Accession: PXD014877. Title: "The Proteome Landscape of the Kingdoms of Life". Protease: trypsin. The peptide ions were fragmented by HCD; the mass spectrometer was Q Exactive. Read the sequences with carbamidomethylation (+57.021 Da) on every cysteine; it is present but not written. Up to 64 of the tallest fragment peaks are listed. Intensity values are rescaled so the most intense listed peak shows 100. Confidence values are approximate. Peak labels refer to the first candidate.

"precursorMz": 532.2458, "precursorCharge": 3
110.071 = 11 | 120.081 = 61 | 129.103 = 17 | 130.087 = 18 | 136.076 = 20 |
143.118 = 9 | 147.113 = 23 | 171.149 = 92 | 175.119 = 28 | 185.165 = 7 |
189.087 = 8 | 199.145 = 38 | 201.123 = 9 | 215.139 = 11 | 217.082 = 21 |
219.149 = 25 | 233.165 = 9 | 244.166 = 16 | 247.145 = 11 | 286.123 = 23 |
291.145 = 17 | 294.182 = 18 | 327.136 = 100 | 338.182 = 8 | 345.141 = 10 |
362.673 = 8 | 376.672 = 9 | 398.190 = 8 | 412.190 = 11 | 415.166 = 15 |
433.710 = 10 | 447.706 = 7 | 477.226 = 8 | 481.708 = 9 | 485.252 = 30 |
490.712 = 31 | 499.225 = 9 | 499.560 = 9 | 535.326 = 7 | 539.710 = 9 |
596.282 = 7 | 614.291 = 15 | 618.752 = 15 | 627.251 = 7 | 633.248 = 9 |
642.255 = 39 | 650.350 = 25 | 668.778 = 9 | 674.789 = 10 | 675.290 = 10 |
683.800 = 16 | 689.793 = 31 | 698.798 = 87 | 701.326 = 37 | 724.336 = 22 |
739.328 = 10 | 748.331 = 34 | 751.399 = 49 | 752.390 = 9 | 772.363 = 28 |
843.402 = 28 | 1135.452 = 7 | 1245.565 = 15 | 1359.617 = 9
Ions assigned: y1 +R (175.12), y2 +Y (338.18), y3 +F (485.25), y4 +E (614.29), y5 +S (701.33), y6 +A (772.36), y7 +A (843.40), y11^2 (642.26), y12^2 +I (698.80), y13^2 +V (748.33), y13^3 (499.23), b2 +VV (199.15), y4-H2O (596.28), y9-NH3^2 (539.71), y11-H2O^2 (633.25), y12-H2O^2 (689.79), y13-H2O^2 (739.33), a2 (171.15), internal SE-CO (189.09), internal SE (217.08), imm(F) (120.08), imm(Y) (136.08), y13^3 M+1 (499.56)
Candidate sequences:
  VVIGMDVAASEFYR + a calcium ion in place of two protons (+37.947 Da) (site open) (probable)
Precursor neutral mass: 1593.716 Da